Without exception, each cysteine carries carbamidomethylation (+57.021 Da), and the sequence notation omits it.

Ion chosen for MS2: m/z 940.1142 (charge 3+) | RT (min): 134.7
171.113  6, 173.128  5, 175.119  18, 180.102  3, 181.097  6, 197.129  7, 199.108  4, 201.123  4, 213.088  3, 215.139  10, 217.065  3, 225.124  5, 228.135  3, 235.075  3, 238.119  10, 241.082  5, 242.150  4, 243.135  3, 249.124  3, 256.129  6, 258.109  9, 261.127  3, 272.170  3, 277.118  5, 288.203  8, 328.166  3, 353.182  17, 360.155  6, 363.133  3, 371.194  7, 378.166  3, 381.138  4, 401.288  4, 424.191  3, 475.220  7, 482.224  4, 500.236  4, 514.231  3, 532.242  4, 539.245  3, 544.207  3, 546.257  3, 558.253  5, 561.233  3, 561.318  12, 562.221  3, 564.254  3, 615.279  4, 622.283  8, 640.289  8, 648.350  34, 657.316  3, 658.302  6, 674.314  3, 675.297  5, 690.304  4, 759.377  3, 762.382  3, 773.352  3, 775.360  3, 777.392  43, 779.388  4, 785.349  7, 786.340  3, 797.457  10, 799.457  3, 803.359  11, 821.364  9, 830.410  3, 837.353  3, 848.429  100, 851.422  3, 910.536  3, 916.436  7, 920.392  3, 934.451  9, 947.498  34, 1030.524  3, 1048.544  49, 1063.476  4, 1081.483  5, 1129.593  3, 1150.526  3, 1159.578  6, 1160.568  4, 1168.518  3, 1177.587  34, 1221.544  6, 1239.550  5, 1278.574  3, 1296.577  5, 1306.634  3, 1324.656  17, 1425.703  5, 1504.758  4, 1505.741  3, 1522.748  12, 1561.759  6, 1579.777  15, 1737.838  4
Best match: ELQEGTYIM[Oxidation]SAGPTFETVAESCLLR
Posterior probability: 0.99
Mods: oxidation on M9; Formula: C121H192N30O43S2; Theoretical neutral mass: 2817.3201 Da; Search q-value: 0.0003; Neutral mass: 2817.321 Da
Peak assignments:
175.119,y1
288.203,y2
401.288,y3
561.318,y4
648.350,y5
777.392,y6
848.429,y7
947.498,y8
1048.544,y9
1177.587,y10
1324.656,y11
1425.703,y12
1522.748,y13
1579.777,y14
1737.838,y16
243.135,b2
371.194,b3
500.236,b4
658.302,b6
821.364,b7
934.451,b8
1081.483,b9
1168.518,b10
1239.550,b11
1296.577,b12
759.377,y6-H2O
1159.578,y10-H2O
1160.568,y10-NH3
1306.634,y11-H2O
1504.758,y13-H2O
1505.741,y13-NH3
1561.759,y14-H2O
225.124,b2-H2O
353.182,b3-H2O
482.224,b4-H2O
539.245,b5-H2O
640.289,b6-H2O
803.359,b7-H2O
916.436,b8-H2O
1063.476,b9-H2O
1221.544,b11-H2O
1278.574,b12-H2O
215.139,a2
171.113,internal VA
173.128,internal TV-CO
181.097,internal PT-H2O
199.108,internal PT
201.123,internal TV
217.065,internal M[Oxidation]S-H2O
235.075,internal M[Oxidation]S
238.119,internal GPT-H2O
242.150,internal LQ
249.124,internal TF
256.129,internal GPT
258.109,internal QE
261.127,internal IM[Oxidation]
277.118,internal FE
360.155,internal TFE-H2O
363.133,internal M[Oxidation]SAG
378.166,internal TFE
424.191,internal YIM[Oxidation]
475.220,internal PTFE

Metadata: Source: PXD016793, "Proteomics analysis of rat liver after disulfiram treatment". This one is from Rattus norvegicus. Proteolysis: trypsin. Tandem mass spectra were obtained on Q Exactive by means of HCD fragmentation.